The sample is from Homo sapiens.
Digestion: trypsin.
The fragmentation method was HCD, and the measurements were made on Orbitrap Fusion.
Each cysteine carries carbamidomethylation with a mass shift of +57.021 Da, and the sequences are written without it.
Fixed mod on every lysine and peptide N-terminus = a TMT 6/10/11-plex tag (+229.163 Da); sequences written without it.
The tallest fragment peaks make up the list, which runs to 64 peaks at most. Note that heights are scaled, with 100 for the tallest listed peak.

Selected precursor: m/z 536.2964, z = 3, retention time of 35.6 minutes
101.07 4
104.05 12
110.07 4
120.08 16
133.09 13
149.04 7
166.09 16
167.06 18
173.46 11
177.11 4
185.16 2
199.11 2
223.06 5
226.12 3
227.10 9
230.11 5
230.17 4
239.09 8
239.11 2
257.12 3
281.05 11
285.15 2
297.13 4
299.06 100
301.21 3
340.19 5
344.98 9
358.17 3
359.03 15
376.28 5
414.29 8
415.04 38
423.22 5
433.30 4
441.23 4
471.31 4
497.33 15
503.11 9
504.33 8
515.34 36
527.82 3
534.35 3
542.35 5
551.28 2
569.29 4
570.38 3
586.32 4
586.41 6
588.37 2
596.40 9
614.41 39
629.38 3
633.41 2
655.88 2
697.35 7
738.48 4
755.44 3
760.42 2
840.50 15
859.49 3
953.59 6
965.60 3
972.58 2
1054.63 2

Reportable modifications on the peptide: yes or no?
None.

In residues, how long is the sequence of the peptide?
12 amino acid residues.

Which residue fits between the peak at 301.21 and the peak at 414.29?
With a residue mass of 113.08, leucine or isoleucine (L/I) matches the gap of 113.08.

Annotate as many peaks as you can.
imm(Q) 101.07, imm(M) 104.05, imm(F) 120.08, y1 166.09, cleaved tag 230.17, y2 297.13, b1 301.21, internal PEL 340.19, internal TQQ 358.17, b2 414.29, internal PELT 441.23, b3-H2O 497.33, b3 515.34, internal PELTQ 569.29, a4 586.41, b4-H2O 596.40, b4 614.41, internal PELTQQ 697.35, b6 840.50, b7 953.59, b8 1054.63

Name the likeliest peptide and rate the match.
ALTVPELTQQMF
Confidence: secure

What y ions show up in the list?
y1 and y2.

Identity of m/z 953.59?
m/z 953.59 is labelled b7, which refers to the first 7 residues (ALTVPEL), charge 1+.

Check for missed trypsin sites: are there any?
Count: 0.

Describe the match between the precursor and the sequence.
The m/z should be 536.2952 in theory, so the error is +2.1 ppm.